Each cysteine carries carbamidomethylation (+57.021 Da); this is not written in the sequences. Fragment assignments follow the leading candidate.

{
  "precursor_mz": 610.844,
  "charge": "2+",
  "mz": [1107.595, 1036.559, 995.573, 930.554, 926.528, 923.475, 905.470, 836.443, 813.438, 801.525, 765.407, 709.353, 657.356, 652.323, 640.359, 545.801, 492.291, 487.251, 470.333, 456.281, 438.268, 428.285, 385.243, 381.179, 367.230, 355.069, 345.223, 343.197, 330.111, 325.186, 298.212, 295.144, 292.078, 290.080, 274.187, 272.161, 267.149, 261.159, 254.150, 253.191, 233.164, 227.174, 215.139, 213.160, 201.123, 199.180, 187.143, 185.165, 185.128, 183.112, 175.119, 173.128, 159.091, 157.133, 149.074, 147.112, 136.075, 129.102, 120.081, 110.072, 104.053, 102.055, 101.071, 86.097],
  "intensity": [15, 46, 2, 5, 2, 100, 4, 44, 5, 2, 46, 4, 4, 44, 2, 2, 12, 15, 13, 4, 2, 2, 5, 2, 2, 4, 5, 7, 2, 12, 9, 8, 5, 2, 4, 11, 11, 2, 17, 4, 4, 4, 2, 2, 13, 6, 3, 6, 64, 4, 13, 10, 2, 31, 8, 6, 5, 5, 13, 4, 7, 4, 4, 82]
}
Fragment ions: y(1) +R 175.12, y(2) +V 274.19, y(3) +A 345.22, y(4) +F 492.29, y(5) +C 652.32, y(6) +L 765.41, y(7) +A 836.44, y(8) +S 923.48, y(9) +L 1036.56, y(10) +A 1107.60, b(2) +LA 185.13, b(3) +L 298.21, b(4) +S 385.24, b(5) +A 456.28, y(8)-H2O 905.47, b(4)-H2O 367.23, b(5)-H2O 438.27, a(2) 157.13, a(5) 428.29, int LS-CO 173.13, int LS-H2O 183.11, int LS 201.12, int ALS-H2O 254.15, int ALS 272.16, int ALSA 343.20, Imm-L/I 86.10, Imm-F 120.08
Candidate: LALSALCFAVR - 99%
Chemical formula: C55H93N15O14S
Monoisotopic mass: 1219.6747 Da
Share of listed intensity explained: 77%
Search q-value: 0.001
Measured neutral mass: 1219.673 Da

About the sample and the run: Sampled organism(s): Arabidopsis thaliana. The sample: strain: Col-0; material: root; treatment: biotin 150 µM, 1 h; extract: streptavidin pull-down of biotinylated proteins. The digestion used trypsin. Acquisition instrument: Q Exactive HF. Note that fragments of known charge are reported as if singly charged.